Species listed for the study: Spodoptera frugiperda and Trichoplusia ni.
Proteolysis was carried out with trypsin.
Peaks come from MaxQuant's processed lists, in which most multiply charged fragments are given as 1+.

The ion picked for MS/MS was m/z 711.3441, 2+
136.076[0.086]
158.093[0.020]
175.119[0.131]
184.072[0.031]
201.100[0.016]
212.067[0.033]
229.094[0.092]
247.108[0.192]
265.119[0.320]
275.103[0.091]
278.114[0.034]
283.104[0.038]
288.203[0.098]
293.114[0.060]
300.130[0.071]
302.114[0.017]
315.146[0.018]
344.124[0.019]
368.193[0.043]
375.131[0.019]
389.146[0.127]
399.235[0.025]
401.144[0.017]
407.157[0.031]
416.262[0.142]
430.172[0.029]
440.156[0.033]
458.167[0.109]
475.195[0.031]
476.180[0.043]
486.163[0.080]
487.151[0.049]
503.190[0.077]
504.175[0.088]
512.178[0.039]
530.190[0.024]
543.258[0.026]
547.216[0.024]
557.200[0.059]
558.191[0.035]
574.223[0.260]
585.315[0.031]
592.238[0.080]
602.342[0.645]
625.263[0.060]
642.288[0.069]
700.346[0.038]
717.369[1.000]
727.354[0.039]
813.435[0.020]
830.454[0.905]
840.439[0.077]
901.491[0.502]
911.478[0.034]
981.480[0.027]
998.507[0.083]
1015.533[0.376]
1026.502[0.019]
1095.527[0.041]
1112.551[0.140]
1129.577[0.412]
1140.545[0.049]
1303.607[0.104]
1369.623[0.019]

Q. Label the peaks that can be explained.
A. 136.076 (Y immonium), 158.093 (y1-NH3), 175.119 (y1), 201.100 (internal NN-CO), 229.094 (internal NN), 265.119 (a2), 275.103 (b2-H2O), 278.114 (internal YN), 288.203 (y2), 293.114 (b2), 300.130 (internal NNA), 302.114 (internal DW), 315.146 (internal WQ), 389.146 (b3-H2O), 399.235 (y3-NH3), 407.157 (b3), 416.262 (y3), 430.172 (internal DWQ), 503.190 (b4-H2O), 504.175 (b4-NH3), 543.258 (internal IDWQ), 574.223 (b5-H2O), 585.315 (y4-NH3), 592.238 (b5), 602.342 (y4), 700.346 (y5-NH3), 717.369 (y5), 813.435 (y6-NH3), 830.454 (y6), 901.491 (y7), 998.507 (y8-NH3), 1015.533 (y8), 1112.551 (y9-NH3), 1129.577 (y9)

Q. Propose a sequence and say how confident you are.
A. EYNNAIDWQIR [firm]

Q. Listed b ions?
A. b2, b3 and b5.

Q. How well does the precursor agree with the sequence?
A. Since the calculated m/z is 711.3440, the error works out to +0.1 ppm.

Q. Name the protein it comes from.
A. Dystroglycan 1 (LOC118265744, A0A9R0DNI7, Spodoptera frugiperda), residues 740 to 750; number of other genes with the same peptide: 3.